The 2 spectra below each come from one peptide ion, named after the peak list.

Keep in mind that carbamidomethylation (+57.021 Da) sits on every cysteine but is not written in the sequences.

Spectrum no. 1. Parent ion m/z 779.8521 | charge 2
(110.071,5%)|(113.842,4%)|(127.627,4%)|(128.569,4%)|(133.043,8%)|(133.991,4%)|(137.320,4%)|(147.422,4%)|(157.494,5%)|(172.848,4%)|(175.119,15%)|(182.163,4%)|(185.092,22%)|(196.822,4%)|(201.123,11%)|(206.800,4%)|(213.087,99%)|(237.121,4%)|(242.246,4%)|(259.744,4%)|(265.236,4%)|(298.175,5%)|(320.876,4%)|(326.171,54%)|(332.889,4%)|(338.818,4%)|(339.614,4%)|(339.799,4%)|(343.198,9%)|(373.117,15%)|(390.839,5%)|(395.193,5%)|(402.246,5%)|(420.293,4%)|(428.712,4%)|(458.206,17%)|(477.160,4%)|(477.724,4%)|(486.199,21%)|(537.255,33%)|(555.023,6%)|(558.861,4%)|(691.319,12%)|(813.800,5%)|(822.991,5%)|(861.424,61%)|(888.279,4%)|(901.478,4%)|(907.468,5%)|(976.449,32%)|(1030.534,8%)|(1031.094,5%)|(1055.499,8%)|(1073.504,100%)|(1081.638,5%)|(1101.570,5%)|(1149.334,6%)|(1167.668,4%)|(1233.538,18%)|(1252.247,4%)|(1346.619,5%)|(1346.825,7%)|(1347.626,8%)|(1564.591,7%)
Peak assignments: 175.119 y1+ +R; 402.246 y3+ +NL; 691.319 y5+ +CE; 861.424 y7+ +GI; 976.449 y8+ +N(+0.98); 1073.504 y9+ +P; 537.255 y9++; 1233.538 y10+ +C; 1346.619 y11+ +I; 213.087 b2+ +PD; 326.171 b3+ +I; 486.199 b4+ +C; 1055.499 y9-H2O+; 185.092 a2+; 298.175 a3+; 458.206 a4+; 373.117 int(CPN(+0.98)); 133.043 imm(C(cam)); 1347.626 y11+ 13C
Candidates:
1. PDICPN(+0.98)GICENLR (confidence 99%)
Explained intensity: 71%
Protein: Fibrillin-1 (FBN1, P35555)
Organism: Homo sapiens
Precursor neutral mass: 1557.690 Da
Residues whose order the peaks leave open: P1-D2, G7-I8, C9-E10, N11-L12

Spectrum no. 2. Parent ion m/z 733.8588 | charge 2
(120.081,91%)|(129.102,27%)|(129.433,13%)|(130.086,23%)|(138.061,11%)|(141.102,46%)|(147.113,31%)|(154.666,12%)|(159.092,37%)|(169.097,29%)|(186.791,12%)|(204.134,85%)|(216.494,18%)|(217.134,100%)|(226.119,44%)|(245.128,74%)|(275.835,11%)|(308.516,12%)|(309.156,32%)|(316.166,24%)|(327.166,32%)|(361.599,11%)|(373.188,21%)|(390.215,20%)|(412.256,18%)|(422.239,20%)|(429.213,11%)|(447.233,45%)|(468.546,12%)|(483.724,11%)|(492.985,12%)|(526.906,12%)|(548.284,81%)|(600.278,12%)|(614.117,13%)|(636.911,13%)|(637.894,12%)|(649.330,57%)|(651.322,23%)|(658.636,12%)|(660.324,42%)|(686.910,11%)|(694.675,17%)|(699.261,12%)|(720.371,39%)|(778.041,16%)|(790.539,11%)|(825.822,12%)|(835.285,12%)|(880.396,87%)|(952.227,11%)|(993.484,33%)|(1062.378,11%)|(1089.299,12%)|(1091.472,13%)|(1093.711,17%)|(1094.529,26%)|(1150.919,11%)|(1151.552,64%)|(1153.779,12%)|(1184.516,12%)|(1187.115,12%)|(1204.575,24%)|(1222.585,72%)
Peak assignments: 147.113 y1+ +K; 204.134 y2+ +G; 390.215 y3+ +W; 447.233 y4+ +G; 548.284 y5+ +T; 649.330 y6+ +T; 720.371 y7+ +A; 880.396 y8+ +C; 993.484 y9+ +L; 1094.529 y10+ +T; 1151.552 y11+ +G; 1222.585 y12+ +A; 660.324 y13++ +P; 245.128 b2+ +FP; 316.166 b3+ +A; 373.188 b4+ +G; 129.102 y1-H2O+; 130.086 y1-NH3+; 1204.575 y12-H2O+; 651.322 y13-H2O++; 217.134 a2+; 141.102 int(PA-CO); 169.097 int(PA); 226.119 int(PAG); 327.166 int(PAGT); 600.278 int(PAGTLC); 120.081 imm(F); 159.092 imm(W)
Candidates:
1. FPAGTLCATTGWGK (confidence 99%)
Explained intensity: 73%
Precursor neutral mass: 1465.703 Da
Residues whose order the peaks leave open: none

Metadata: The analysed material came from Homo sapiens. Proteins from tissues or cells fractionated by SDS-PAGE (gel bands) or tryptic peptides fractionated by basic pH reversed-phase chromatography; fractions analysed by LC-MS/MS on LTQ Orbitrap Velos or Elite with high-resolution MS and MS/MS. Experimental condition: clinical group: histologically normal; time: adult; material: pancreas; extract: basic reversed-phase peptide fractionation; method: basic reversed-phase fractionation, LTQ Orbitrap Elite; fraction: 24. The experiment used HCD for fragmentation.